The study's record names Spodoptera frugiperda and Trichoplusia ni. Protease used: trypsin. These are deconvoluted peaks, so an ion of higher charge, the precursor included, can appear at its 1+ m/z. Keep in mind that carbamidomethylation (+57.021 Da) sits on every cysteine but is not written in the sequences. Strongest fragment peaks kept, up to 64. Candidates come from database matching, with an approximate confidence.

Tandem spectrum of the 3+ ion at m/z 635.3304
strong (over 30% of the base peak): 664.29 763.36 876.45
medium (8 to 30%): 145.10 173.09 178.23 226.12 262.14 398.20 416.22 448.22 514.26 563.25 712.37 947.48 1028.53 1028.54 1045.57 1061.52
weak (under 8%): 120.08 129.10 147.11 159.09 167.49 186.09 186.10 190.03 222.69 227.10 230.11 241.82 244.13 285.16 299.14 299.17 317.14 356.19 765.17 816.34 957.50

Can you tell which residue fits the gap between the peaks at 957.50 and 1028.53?
Here the gap is 71.03, a match for alanine (A) with its residue mass of 71.04.

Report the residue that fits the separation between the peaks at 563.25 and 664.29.
Taking the difference yields 101.04, in agreement with threonine (T), residue mass 101.05.

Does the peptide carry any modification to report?
No, none to report.

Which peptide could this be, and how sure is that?
- TAGSVVGTGLNALVTDWDK, probability 99%

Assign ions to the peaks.
129.10: y1-H2O; 145.10: a2; 147.11: y1; 159.09: immonium W; 173.09: b2; 186.09: internal NA; 230.11: b3; 244.13: y2-H2O; 262.14: y2; 285.16: internal GLN; 299.14: b4-H2O; 299.17: internal LNA; 317.14: b4; 356.19: internal GLNA; 398.20: b5-H2O; 416.22: b5; 448.22: y3; 563.25: y4; 664.29: y5; 712.37: b9-H2O; 763.36: y6; 876.45: y7; 947.48: y8; 957.50: b11; 1028.53: b12; 1061.52: y9

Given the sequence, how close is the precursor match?
Calculation gives m/z 635.3302, hence an error of +0.3 ppm.